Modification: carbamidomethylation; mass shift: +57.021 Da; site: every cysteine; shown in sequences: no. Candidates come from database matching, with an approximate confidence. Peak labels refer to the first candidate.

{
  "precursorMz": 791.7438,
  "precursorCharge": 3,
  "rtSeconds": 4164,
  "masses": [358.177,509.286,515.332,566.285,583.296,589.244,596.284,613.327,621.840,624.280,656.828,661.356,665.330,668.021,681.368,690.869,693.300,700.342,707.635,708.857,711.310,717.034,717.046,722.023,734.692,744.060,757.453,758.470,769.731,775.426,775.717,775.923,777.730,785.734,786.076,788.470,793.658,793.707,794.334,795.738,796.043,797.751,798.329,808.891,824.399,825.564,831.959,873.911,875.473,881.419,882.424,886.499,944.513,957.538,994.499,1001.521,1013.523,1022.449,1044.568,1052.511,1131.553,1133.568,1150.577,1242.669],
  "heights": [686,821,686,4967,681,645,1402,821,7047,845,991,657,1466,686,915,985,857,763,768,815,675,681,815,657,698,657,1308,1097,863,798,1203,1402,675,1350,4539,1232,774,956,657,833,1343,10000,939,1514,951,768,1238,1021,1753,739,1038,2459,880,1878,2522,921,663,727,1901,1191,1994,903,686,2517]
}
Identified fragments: 515.332 -> y_4, 757.453 -> y_6 +EI, 886.499 -> y_7 +E, 957.538 -> y_8 +A, 1044.568 -> y_9 +S, 1242.669 -> y_11 +PT, 621.840 -> y_11^2, 775.426 -> y_14^2 +GIH, 831.959 -> y_15^2 +I, 875.473 -> y_16^2 +S, 1001.521 -> y_18^2 +DH, 668.021 -> y_18^3, 624.280 -> b_5, 711.310 -> b_6 +S, 824.399 -> b_7 +I, 881.419 -> b_8 +G, 994.499 -> b_9 +I, 1131.553 -> b_10 +H, 566.285 -> b_10^2, 665.330 -> b_12^2 +PT, 708.857 -> b_13^2 +S, 808.891 -> b_15^2 +AE, 613.327 -> y_11-NH3^2, 681.368 -> y_12-H2O^2, 693.300 -> b_6-H2O, 596.284 -> a_5, 785.734 -> prec-H2O^3, 786.076 -> prec-NH3^3, 775.923 -> y_14^2 isotope
Likeliest peptide: (-18.01)-ELFDHSIGIHPTSAEEIVQIR [65%]
Measured neutral mass: 2372.210 Da

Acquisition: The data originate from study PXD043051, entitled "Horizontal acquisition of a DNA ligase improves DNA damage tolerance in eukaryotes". The sample originates from Adineta vaga. The sample: material: whole animal soluble protein extract. Cleaved with trypsin. The experiment used timsTOF Pro as its mass spectrometer.